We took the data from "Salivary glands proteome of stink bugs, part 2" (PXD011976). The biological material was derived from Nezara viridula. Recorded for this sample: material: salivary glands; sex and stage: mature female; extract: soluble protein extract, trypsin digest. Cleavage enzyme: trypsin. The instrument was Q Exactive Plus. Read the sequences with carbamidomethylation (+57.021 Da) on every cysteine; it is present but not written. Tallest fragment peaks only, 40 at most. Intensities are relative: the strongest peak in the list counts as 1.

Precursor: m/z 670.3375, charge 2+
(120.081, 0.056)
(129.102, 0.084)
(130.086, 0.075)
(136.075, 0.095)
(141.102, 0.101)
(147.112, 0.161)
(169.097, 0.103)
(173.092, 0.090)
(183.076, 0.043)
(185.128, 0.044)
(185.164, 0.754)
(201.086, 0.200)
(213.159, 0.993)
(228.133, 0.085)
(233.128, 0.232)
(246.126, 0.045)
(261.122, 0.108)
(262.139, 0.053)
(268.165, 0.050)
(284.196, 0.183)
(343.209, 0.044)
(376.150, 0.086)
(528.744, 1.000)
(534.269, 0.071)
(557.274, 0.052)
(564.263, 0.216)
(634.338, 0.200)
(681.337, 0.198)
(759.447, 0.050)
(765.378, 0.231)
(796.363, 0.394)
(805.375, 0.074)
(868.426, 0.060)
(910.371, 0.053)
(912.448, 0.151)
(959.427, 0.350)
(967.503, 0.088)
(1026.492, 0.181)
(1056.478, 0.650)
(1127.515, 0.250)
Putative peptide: VLAPYDFCNIK
ID confidence: firm
Modifications: only the fixed ones | Formula: C62H94N14O17S | Theoretical neutral mass: 1338.6642 Da | Mass error: -2.8 ppm | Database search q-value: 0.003 | Species: Nezara viridula | Stretches of unproven order: V1-L2, C8-I10
Peak labels: 147.11 (y_1) | 534.27 (y_4) | 681.34 (y_5) | 796.36 (y_6) | 959.43 (y_7) | 1056.48 (y_8) | 528.74 (y_8^2+) | 1127.52 (y_9) | 564.26 (y_9^2+) | 213.16 (b_2) | 284.20 (b_3) | 129.10 (y_1-H2O) | 130.09 (y_1-NH3) | 185.16 (a_2) | 141.10 (internal-AP-CO) | 169.10 (internal-AP) | 185.13 (internal-LA) | 228.13 (internal-NI) | 233.13 (internal-PY-CO) | 261.12 (internal-PY) | 376.15 (internal-PYD) | 120.08 (imm F) | 136.08 (imm Y)